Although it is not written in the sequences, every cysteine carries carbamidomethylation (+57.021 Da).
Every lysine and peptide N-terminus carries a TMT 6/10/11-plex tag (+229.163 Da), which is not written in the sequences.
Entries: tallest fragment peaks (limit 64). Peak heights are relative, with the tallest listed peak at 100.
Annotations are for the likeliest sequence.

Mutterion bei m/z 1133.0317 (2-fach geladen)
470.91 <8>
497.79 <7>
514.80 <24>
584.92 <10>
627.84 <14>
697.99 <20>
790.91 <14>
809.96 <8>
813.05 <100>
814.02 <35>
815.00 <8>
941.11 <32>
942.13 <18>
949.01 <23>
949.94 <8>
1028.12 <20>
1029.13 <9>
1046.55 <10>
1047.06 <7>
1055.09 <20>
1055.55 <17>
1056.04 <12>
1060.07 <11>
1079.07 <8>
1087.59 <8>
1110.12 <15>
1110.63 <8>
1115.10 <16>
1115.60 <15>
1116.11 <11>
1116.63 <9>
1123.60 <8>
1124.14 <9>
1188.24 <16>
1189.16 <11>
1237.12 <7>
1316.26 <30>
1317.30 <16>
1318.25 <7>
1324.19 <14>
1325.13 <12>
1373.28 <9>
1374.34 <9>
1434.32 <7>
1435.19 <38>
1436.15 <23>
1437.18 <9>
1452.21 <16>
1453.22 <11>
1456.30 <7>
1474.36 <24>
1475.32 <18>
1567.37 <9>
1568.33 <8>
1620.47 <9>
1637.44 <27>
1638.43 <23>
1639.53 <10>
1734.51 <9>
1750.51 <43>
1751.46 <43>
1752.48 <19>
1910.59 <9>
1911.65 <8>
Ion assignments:
514.80 y4
627.84 y5
790.91 y6
949.01 y8
1237.12 y10
1324.19 y11
1452.21 y12
1567.37 y13
470.91 b2
584.92 b3
697.99 b4
813.05 b5
941.11 b6
1028.12 b7
1188.24 b8
1316.26 b9
1373.28 b10
1474.36 b11
1637.44 b12
1750.51 b13
1910.59 b14
497.79 y4-NH3
1060.07 y9-NH3
1434.32 y12-H2O
1435.19 y12-NH3
1456.30 b11-H2O
1620.47 b12-NH3
1123.60 prec-H2O++
814.02 b5 M+1
942.13 b6 M+1
949.94 y8 M+1
1029.13 b7 M+1
1189.16 b8 M+1
1317.30 b9 M+1
1325.13 y11 M+1
1374.34 b10 M+1
1436.15 y12-NH3 M+1
1453.22 y12 M+1
1475.32 b11 M+1
1568.33 y13 M+1
1638.43 b12 M+1
1751.46 b13 M+1
1911.65 b14 M+1
Leading candidate: IQNLDQSCQGTYICQAH
Confidence: very strong
Close rivals: none close
Explained intensity: 77%
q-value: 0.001
From protein: Basement membrane-specific heparan sulfate proteoglycan core protein (HSPG2, P98160)
Position in protein: 3453-3469
Protein's organism: Homo sapiens
Precursor neutral mass: 2264.049 Da
Specificity: one end was not made by the enzyme

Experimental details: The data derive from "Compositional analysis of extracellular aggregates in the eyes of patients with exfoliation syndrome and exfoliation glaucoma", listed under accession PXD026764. The biological material was derived from Homo sapiens. Recorded for this sample: material: lens capsule; fraction: 21% acetonitrile elution step. Proteins were cut into peptides with trypsin. Fragmentation by CID; spectra measured on Orbitrap Fusion. Fragment m/z values are accurate only to about 0.5.